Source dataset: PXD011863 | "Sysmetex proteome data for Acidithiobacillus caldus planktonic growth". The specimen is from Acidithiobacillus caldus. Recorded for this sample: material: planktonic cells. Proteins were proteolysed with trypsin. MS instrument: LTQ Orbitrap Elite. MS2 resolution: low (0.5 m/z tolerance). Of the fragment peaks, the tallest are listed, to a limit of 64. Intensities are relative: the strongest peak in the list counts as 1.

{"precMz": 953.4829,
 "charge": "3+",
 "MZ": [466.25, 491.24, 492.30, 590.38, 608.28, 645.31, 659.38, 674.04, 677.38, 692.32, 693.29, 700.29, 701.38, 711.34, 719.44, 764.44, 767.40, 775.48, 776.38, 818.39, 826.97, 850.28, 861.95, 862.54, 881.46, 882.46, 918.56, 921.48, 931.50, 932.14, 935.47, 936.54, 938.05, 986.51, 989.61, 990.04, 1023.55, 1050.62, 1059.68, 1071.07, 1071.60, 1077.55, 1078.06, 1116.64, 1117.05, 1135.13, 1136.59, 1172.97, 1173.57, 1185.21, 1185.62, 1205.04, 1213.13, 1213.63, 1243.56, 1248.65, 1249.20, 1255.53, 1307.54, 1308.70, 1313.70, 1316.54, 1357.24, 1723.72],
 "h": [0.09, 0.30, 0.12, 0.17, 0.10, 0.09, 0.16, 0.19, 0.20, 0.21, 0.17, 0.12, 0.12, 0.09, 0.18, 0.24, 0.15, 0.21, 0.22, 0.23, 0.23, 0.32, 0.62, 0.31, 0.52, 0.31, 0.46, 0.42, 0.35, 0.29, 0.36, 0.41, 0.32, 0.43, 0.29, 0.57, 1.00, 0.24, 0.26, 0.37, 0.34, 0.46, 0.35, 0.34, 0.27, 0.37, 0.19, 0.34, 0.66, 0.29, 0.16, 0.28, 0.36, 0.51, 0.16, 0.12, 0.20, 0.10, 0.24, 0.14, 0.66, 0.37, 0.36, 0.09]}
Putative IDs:
#1 GDLDILNFALNAEHQAIAAYQVGAESK | 0.90
PTMs: none; Backbone bonds with an ion: 11 of 26; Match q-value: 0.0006; Source protein: Ferritin (BAE27_14090, A0A1E7YYQ1); Protein's organism: Acidithiobacillus caldus; Measured neutral mass: 2857.427 Da; Residues the ladder does not order: G1-I5, F8-A16, E25-K27
Peak labels: {"y5+": 491.24, "y6+": 590.38, "y8+": 881.46, "y10+": 1023.55, "y11+": 1136.59, "y20++": 1059.68, "y21++": 1116.64, "y22++": 1173.57, "b16++": 861.95, "b17++": 918.56, "b19++": 989.61, "b20++": 1071.07, "b21++": 1135.13, "b23++": 1213.13, "b24++": 1248.65, "y7-H2O+": 700.29, "y13-H2O++": 659.38, "y20-H2O++": 1050.62, "y5+ isotope": 492.30, "y8+ isotope": 882.46}